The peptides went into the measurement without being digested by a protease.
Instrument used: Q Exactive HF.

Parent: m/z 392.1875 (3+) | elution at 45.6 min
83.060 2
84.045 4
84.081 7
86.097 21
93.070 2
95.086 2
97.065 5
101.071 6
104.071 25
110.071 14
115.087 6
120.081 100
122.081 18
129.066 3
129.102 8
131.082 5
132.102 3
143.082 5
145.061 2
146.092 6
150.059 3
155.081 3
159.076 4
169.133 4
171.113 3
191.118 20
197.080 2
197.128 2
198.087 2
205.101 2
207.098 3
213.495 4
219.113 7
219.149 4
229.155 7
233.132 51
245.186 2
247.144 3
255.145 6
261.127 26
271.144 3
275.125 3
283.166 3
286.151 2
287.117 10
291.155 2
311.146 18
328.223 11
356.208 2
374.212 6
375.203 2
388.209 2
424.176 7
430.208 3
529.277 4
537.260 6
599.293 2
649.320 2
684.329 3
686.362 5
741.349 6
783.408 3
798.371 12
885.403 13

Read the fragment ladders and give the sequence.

Precursor at m/z 392.1875 and 3+, hence neutral mass 1173.541 Da.

The y ions, taken from the C-terminus, build up from water plus a proton (19.018):
y1 150.059: +131.041 = M
y2 287.117: +137.058 = H
y3 424.176: +137.059 = H
y4 537.260: +113.084 = L/I
y5 684.329: +147.069 = F
y6 741.349: +57.020 = G
y7 798.371: +57.022 = G
y8 885.403: +87.032 = S
Delta (MH+ - last y): 289.14 = unidentified residues

That gives [289.14]SGGFLHHM; these steps do not settle the rest. Read L as L or I.

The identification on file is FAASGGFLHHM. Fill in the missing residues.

The gap of 289.14 is FAA, calculated 289.143.
Its calculated mass is 1173.539 Da, and the precursor gives 1173.541.

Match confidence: 99%
Marked peaks: 86.10 is imm L/I, 110.07 is imm H, 115.09 is int. AA-CO, 120.08 is imm F, 131.08 is int. AS-CO, 143.08 is int. AA, 145.06 is int. SG, 150.06 is y1+, 159.08 is int. AS, 191.12 is a2+, 219.11 is b2+, 275.13 is int. HH, 287.12 is y2+, 375.20 is int. GGFL, 388.21 is int. LHH, 424.18 is y3+, 537.26 is y4+, 684.33 is y5+, 741.35 is y6+, 798.37 is y7+, 885.40 is y8+